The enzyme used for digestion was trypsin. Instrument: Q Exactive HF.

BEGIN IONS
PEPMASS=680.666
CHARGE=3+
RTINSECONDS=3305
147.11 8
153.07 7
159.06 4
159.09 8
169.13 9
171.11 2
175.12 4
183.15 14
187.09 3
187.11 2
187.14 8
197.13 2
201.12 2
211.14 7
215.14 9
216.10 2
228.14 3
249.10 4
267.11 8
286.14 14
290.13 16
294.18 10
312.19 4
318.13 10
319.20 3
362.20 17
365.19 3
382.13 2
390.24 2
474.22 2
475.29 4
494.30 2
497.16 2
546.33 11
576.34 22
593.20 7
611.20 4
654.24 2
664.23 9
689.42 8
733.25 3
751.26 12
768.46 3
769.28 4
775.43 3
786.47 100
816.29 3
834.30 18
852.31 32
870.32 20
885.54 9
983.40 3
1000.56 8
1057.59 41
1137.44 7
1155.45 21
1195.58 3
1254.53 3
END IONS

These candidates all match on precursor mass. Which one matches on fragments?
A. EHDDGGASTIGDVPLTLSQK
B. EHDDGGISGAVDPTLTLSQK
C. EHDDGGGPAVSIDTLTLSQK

A

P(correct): 99%
Peak annotations: y1 at 147.11, int VP-CO at 169.13, int IG at 171.11, int PL-CO at 183.15, int TI-CO at 187.14, int VP at 197.13, int LS at 201.12, int PL at 211.14, int TI at 215.14, int SQ at 216.10, b2-H2O at 249.10, b2 at 267.11, int IGD at 286.14, int PLT-H2O at 294.18, int PLT at 312.19, y3 at 362.20, b3 at 382.13, y4 at 475.29, b4 at 497.16, y5 at 576.34, b6-H2O at 593.20, b6 at 611.20, b7-H2O at 664.23, y6 at 689.42, b8-H2O at 751.26, y7-H2O at 768.46, b8 at 769.28, y7 at 786.47, b9-H2O at 852.31, b9 at 870.32, y8 at 885.54, b10 at 983.40, y9 at 1000.56, y10 at 1057.59, b12-H2O at 1137.44, b12 at 1155.45, b13 at 1254.53